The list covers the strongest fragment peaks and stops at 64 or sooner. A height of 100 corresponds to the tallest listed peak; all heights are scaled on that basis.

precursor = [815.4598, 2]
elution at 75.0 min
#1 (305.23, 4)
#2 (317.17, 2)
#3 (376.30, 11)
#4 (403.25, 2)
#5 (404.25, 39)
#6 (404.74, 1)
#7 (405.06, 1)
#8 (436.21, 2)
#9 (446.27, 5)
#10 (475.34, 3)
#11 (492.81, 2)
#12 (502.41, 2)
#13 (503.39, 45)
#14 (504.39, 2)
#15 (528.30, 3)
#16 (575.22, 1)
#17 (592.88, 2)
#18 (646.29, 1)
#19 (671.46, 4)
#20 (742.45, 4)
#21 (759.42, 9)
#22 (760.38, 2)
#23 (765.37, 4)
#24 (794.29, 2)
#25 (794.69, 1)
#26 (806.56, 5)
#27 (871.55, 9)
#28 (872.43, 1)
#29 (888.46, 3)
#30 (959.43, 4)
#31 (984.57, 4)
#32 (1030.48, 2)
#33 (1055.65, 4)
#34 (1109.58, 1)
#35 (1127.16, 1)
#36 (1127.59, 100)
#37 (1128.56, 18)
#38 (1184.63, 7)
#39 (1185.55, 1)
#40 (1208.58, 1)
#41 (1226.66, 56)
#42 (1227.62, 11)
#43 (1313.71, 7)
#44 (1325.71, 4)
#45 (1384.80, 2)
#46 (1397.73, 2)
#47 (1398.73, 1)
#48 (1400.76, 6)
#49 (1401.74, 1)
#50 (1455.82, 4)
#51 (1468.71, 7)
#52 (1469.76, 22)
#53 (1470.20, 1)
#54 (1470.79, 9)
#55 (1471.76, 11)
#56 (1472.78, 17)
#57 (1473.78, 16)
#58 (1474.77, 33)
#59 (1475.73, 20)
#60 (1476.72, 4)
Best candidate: [TMTpro]-VVPAAELAEEAAR [99%]
Elemental formula: C65[13C]7H121N17[15N]2O23; Monoisotopic mass: 1628.9058 Da; Explained intensity: 66%; Bonds covered: 12 of 12; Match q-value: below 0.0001; Source protein: Enoyl-CoA hydratase (KY5_5250c, A0A291QFD4); Organism: Streptomyces formicae
Assignments: y(3) at 317.17 | a(1) at 376.30 | b(1) at 404.25 | y(4) at 446.27 | a(2) at 475.34 | b(2) at 503.39 | b(2) M+1 at 504.39 | b(4) at 671.46 | b(5) at 742.45 | y(7) at 759.42 | y(7) M+1 at 760.38 | prec-H2O^2+ at 806.56 | b(6) at 871.55 | b(6) M+1 at 872.43 | y(8) at 888.46 | y(9) at 959.43 | b(7) at 984.57 | y(10) at 1030.48 | b(8) at 1055.65 | y(11)-H2O at 1109.58 | y(11) at 1127.59 | y(11) M+1 at 1128.56 | b(9) at 1184.63 | b(9) M+1 at 1185.55 | y(12) at 1226.66 | y(12) M+1 at 1227.62 | b(10) at 1313.71 | b(11) at 1384.80 | b(12) at 1455.82

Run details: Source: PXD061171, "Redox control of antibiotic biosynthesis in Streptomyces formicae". The sample analysed here came from Streptomyces formicae. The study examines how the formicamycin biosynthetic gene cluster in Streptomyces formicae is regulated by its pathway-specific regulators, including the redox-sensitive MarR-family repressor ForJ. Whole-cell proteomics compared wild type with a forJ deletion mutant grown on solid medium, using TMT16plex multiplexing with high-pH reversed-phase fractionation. The proteins were cleaved with trypsin. Instrument: Orbitrap Eclipse (fragmentation by CID). Fragment masses are of low resolution, good to about 0.5 m/z.